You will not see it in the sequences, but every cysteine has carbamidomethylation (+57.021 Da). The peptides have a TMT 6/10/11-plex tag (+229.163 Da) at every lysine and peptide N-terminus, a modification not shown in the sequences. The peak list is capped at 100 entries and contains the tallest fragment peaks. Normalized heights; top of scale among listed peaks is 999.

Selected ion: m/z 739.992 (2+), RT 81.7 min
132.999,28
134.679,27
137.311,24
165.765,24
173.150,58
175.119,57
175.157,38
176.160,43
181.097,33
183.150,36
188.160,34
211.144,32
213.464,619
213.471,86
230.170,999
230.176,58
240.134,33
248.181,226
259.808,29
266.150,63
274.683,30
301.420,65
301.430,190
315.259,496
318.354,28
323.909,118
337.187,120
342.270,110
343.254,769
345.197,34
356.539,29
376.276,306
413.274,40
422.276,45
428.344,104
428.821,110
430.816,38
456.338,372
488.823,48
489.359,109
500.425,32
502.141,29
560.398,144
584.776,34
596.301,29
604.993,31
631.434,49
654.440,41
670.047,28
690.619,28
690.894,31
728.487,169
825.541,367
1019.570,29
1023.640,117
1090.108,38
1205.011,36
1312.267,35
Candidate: ILPTPPAALK (0.99)
Modifications: only the fixed ones
Monoisotopic mass: 1477.9638 Da
Explained intensity: 63%
Bond coverage: 8 of 9
Measured neutral mass: 1477.969 Da
Order not shown by the fragments: P3-T4
Peak annotations: {"y1": 376.276, "y2": 489.359, "y3": 560.398, "y4": 631.434, "y5": 728.487, "y6": 825.541, "y6++": 413.274, "y8": 1023.640, "b1": 343.254, "b2": 456.338, "b4": 654.440, "a1": 315.259, "a2": 428.344, "internal LP-CO": 183.150, "internal LP": 211.144, "internal PAA": 240.134, "internal PPA": 266.150, "internal PPAA": 337.187, "intact tag": 230.170}

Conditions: The analysed material came from Mus musculus. Recorded for this sample: run type: fraction series; material: hippocampus; time: 12 months of age; extract: RIPA-insoluble fraction (8 M urea, 2% SDS); tmt mix: wild type and N40K transgenic; fraction: 34. Digestion enzyme: trypsin. The fragmentation method was HCD, and the measurements were made on Q Exactive HF.